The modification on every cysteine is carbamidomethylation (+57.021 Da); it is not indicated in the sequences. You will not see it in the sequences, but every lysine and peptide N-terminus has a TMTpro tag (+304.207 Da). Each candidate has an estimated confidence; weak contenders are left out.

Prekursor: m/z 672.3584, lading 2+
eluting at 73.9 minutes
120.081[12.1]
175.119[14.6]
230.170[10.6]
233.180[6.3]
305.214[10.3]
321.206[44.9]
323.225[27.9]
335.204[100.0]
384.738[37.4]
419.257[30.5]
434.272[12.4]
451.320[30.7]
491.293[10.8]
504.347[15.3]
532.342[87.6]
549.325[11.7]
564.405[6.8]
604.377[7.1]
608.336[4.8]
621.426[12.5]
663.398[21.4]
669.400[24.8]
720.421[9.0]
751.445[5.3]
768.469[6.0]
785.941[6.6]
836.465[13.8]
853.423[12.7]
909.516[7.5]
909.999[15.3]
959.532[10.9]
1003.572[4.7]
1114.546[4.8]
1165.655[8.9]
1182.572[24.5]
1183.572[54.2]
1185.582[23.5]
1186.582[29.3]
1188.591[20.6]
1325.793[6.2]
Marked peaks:
120.08 → F immonium
175.12 → y1+
305.21 → intact tag
491.29 → b1+
604.38 → b2+
751.45 → b3+
853.42 → y7+
909.52 → b5+
Best match: WLFGTMER
Confidence: 0.90
Alternative assignments: none close
Mods: only the fixed ones | Elemental formula: C56[13C]7H95N13[15N]2O15S | Mass error: -0.4 ppm | Matched intensity: 10% | Bonds covered: 5 of 7 | Measured neutral mass: 1342.702 Da | Residues the ladder does not order: G4-T5, M6-E7

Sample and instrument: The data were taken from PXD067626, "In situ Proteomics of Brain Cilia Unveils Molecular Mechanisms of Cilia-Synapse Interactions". The sample under study is from Mus musculus. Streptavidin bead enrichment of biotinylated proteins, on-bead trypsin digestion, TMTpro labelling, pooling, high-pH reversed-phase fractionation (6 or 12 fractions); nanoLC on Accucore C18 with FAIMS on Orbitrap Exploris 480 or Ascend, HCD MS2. Conditions of this sample: extract: streptavidin-enriched biotinylated proteins; fraction: fraction 11. Proteins were digested with trypsin. These are HCD spectra.